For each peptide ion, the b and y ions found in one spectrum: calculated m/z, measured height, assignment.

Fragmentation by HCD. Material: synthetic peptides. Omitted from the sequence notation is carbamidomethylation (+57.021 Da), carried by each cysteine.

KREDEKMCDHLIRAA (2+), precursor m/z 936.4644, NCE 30
  680.4202 = 9999 y6
  1192.5085 = 6147 b9
  529.2729 = 2859 b4
  856.4220 = 1833 b13++
  872.4169 = 1789 y14++
  1343.6559 = 1380 y11
  891.9406 = 1302 b14++
  1214.6133 = 839 y10
  658.3155 = 664 b5
  778.3714 = 599 b12++
  721.8294 = 592 b11++
  795.4471 = 500 y7
  414.2459 = 448 b3

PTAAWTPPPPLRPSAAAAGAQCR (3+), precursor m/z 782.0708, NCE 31
  858.9518 = 9999 y17++
  909.4756 = 3047 y18++
  341.1819 = 1936 b4
  1002.5153 = 1483 y19++
  810.4254 = 1200 y16++
  270.1448 = 1196 b3
  175.1190 = 1163 y1
  628.3090 = 846 b6
  199.1077 = 701 b2
  761.8990 = 653 y15++
  527.2612 = 619 b5
  1038.0338 = 611 y20++
  1073.5524 = 481 y21++
  1059.5000 = 288 y11

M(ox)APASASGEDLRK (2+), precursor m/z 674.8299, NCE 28
  565.7936 = 9999 y11++
  1130.5801 = 3942 y11
  219.0798 = 1593 b2
  962.4902 = 1187 y9
  804.4210 = 1055 y7
  416.2980 = 932 y3
  875.4581 = 828 y8
  1033.5272 = 585 y10
  717.3890 = 518 y6
  601.3122 = 433 y12++
  387.1697 = 289 b4
  481.7487 = 229 y9++
  316.1326 = 227 b3
  545.2388 = 207 b6
  517.2673 = 204 y10++
  474.2017 = 186 b5
  1201.6172 = 153 y12
  531.3250 = 96 y4
  147.1128 = 88 y1
  632.2708 = 77 b7
  933.3618 = 74 b10
  303.2139 = 62 y2

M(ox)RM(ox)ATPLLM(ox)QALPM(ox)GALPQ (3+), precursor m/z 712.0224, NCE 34
  244.1292 = 9999 y2
  147.0764 = 4848 y1
  646.8116 = 1097 b11++
  623.2640 = 957 b5
  833.4008 = 951 b7
  946.4849 = 825 b8
  1405.7001 = 748 b12
  473.7461 = 642 b8++
  547.2638 = 492 b9++
  729.3600 = 390 y7
  357.2133 = 341 y3
  611.2931 = 296 b10++
  1093.5203 = 279 b9
  417.2040 = 250 b7++
  360.6620 = 154 b6++

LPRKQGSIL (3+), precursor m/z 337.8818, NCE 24
  449.7771 = 9999 y8++
  440.7718 = 9301 b8++
  384.2298 = 6850 b7++
  132.1019 = 6352 y1
  767.4523 = 3723 b7
  680.4202 = 478 b6
  340.7137 = 401 b6++
  623.3987 = 363 b5
  245.1860 = 190 y2
  211.1441 = 173 b2
  401.2507 = 173 y7++
  495.3402 = 147 b4
  367.2452 = 110 b3
  312.2030 = 100 b5++